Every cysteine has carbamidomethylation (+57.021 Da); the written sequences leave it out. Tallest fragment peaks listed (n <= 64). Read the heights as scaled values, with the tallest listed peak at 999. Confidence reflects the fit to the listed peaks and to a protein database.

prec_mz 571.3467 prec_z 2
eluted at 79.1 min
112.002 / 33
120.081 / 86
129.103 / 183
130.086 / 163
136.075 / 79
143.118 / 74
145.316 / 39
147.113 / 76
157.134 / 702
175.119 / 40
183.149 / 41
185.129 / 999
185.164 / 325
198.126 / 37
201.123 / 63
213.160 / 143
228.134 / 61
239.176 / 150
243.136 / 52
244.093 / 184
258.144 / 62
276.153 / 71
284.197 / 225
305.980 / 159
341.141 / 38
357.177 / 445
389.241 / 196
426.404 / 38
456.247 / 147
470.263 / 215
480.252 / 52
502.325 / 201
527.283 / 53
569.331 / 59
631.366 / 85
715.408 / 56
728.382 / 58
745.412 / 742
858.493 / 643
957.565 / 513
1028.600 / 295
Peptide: LAVINELLEK (very strong)
Modifications: none
Molecular formula: C52H92N12O16
Mass error: +3.0 ppm
Matched intensity: 86%
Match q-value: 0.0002
From protein: Phosphoglycerate kinase (pgk, Q181T8)
Protein positions: 208-217
Organism: Clostridioides difficile
Identified fragments:
| m/z | ion |
|---|---|
| 129.103 | y1-H2O |
| 130.086 | y1-NH3 |
| 147.113 | y1 |
| 157.134 | a2 |
| 185.129 | b2 |
| 185.164 | internal VI-CO |
| 213.160 | internal VI |
| 228.134 | internal IN |
| 243.136 | internal EL |
| 244.093 | internal NE |
| 258.144 | y2-H2O |
| 276.153 | y2 |
| 284.197 | b3 |
| 357.177 | internal INE |
| 389.241 | y3 |
| 456.247 | internal VINE |
| 470.263 | internal INEL |
| 502.325 | y4 |
| 631.366 | y5 |
| 728.382 | y6-NH3 |
| 745.412 | y6 |
| 858.493 | y7 |
| 957.565 | y8 |
| 1028.600 | y9 |

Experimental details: Organism(s): Clostridioides difficile 630. Experimental condition: strain: 630; material: spores; extract: total spore proteins, urea 8 M. Enzyme: trypsin. The fragmentation method was HCD, and the measurements were made on Q Exactive HF.